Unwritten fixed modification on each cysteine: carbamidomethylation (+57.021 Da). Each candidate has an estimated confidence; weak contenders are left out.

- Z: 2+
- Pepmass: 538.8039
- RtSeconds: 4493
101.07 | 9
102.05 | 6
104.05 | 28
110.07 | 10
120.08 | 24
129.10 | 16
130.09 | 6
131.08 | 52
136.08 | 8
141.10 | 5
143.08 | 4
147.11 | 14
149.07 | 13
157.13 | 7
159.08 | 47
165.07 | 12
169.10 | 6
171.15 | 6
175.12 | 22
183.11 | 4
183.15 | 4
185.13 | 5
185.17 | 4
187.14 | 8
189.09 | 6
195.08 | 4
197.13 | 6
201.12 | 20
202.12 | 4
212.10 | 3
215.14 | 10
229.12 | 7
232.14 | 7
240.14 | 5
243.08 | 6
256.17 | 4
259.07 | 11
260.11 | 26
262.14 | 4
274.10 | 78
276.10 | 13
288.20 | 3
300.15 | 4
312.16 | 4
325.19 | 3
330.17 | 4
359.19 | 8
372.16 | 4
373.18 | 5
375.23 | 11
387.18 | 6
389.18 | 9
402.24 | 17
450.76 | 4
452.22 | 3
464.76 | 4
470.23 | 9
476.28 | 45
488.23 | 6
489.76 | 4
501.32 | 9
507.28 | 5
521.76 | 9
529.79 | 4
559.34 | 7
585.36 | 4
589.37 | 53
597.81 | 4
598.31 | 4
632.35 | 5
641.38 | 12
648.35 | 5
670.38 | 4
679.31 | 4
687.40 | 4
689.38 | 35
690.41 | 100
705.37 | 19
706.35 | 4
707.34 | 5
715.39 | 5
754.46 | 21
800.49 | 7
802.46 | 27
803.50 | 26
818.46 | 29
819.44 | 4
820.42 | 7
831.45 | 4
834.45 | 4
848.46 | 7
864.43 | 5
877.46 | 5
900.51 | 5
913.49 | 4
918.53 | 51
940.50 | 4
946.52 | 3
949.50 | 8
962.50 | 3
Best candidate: TGDLTITSLR
Estimated probability: 80%
Other contenders: SADLTITSLR (confidence 10%)
The evidence is split between these peptides.
Precursor neutral mass: 1075.593 Da
Marked peaks, taking the likeliest candidate: a2 = 131.08; b2 = 159.08; y1 = 175.12; int(SL-H2O) = 183.11; int(LT-CO) = 187.14; int(TS) = 189.09; int(LT-H2O) = 197.13; int(SL) = 201.12; int(LT) = 215.14; int(DL) = 229.12; b3 = 274.10; y2 = 288.20; int(DLT-H2O) = 312.16; int(DLT) = 330.17; a4 = 359.19; y3 = 375.23; b4 = 387.18; y8-H2O 2+ = 450.76; b5-H2O = 470.23; y4 = 476.28; b5 = 488.23; prec-H2O 2+ = 529.79; y5 = 589.37; y6 = 690.41; y7 = 803.50; y8-H2O = 900.51; y8 = 918.53

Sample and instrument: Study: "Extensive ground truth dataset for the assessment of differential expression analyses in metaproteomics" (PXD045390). The proteins underwent trypsin digestion. MS instrument: Orbitrap Exploris 480 | fragmentation: HCD.